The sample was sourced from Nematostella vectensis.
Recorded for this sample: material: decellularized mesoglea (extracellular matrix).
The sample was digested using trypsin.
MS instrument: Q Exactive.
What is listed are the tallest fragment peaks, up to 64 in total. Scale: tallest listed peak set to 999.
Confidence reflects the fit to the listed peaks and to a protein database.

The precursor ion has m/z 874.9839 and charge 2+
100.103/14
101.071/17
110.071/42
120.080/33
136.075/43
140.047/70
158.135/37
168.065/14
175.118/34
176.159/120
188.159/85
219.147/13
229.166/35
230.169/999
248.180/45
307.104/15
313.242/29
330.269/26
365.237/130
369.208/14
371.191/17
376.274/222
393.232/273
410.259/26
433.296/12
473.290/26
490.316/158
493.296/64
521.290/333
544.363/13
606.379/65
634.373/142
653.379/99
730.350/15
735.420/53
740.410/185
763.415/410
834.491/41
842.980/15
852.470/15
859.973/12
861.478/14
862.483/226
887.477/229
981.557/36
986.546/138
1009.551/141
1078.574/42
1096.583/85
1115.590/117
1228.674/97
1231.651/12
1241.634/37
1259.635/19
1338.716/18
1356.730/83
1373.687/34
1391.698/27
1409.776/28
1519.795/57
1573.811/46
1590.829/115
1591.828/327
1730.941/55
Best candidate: (+229.16)-YQLEVFSYNK(+229.16)
How sure: confident
PTMs: a TMT 6/10/11-plex tag on the N-terminus and a TMT 6/10/11-plex tag on K10
Elemental formula: C77[13C]8H127N15[15N]2O22
Monoisotopic mass: 1747.9551 Da
Precursor mass error: -1.0 ppm
Bonds covered: 9 of 9
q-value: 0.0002
Source protein: Uncharacterized protein (NEMVEDRAFT_v1g241557, A7RYG4)
Residues: 676-685
Precursor neutral mass: 1747.953 Da
Fragment ions: 376.274 y1, 490.316 y2, 653.379 y3, 740.410 y4, 887.477 y5, 986.546 y6, 1115.590 y7, 1228.674 y8, 1356.730 y9, 393.232 b1, 521.290 b2, 634.373 b3, 763.415 b4, 862.483 b5, 1009.551 b6, 1096.583 b7, 1259.635 b8, 1373.687 b9, 473.290 y2-NH3, 1338.716 y9-H2O, 1078.574 b7-H2O, 1241.634 b8-H2O, 365.237 a1, 493.296 a2, 606.379 a3, 735.420 a4, 834.491 a5, 981.557 a6, 1231.651 a8, 371.191 int. QLE, 101.071 immonium Q, 120.080 immonium F, 136.075 immonium Y, 230.169 cleaved tag